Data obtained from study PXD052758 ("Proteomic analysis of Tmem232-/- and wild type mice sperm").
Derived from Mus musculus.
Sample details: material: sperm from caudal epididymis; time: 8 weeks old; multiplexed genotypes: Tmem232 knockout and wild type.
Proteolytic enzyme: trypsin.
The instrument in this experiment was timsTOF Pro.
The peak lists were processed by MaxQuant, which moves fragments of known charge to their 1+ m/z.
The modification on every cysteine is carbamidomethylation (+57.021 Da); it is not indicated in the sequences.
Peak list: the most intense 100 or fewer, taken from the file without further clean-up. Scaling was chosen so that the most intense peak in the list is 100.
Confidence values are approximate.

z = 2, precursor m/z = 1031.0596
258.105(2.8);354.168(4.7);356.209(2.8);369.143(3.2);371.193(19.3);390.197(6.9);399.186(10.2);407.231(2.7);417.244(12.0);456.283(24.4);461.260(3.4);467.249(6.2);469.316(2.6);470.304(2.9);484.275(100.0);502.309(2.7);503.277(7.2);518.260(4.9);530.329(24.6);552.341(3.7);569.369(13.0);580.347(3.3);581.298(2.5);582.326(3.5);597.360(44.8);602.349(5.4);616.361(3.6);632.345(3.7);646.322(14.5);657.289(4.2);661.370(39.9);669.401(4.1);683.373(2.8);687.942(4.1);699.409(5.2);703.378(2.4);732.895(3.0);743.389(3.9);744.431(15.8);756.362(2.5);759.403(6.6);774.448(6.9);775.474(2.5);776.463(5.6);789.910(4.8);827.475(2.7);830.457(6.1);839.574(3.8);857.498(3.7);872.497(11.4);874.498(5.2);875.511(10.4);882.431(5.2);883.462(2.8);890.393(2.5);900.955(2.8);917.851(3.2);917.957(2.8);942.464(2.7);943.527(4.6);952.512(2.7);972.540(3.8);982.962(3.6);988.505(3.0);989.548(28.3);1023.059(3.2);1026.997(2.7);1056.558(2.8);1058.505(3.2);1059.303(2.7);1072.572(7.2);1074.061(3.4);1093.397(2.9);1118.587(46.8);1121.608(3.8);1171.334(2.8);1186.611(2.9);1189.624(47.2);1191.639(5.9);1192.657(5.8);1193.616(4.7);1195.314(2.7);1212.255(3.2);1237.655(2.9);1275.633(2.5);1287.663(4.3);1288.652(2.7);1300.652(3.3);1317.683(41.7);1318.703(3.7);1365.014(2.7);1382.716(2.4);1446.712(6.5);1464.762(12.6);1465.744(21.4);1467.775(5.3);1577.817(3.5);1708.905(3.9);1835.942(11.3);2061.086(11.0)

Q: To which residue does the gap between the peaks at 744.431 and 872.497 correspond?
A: Peak-to-peak difference 128.066; matches glutamine (Q), residue mass 128.059.

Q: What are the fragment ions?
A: 371.193 internal LQE | 417.244 y3 | 456.283 a4 | 467.249 b4-NH3 | 484.275 b4 | 518.260 internal QEIF | 530.329 y4 | 569.369 a5 | 597.360 b5 | 661.370 y5 | 744.431 b6 | 774.448 y6 | 857.498 y7-H2O | 872.497 b7 | 875.511 y7 | 917.957 y15²⁺ | 943.527 b8 | 989.548 y8 | 1072.572 b9 | 1118.587 y9 | 1186.611 b10 | 1189.624 y10 | 1287.663 b11 | 1300.652 y11-NH3 | 1317.683 y11 | 1382.716 b12-H2O | 1464.762 y12 | 1577.817 y13

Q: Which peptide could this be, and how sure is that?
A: ILQEIFQAENTIMLLER
Est. probability: 99%
Lower-ranked matches: none found

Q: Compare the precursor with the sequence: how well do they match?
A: Computed m/z 1031.0561, giving +3.4 ppm error.

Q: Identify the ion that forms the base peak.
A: m/z 484.275 = b4; the first 4 residues (ILQE), charge 1+.

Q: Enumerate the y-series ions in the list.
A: y3, y4, y5, y6, y7, y8, y9, y10, y11, y12, y13 and y15.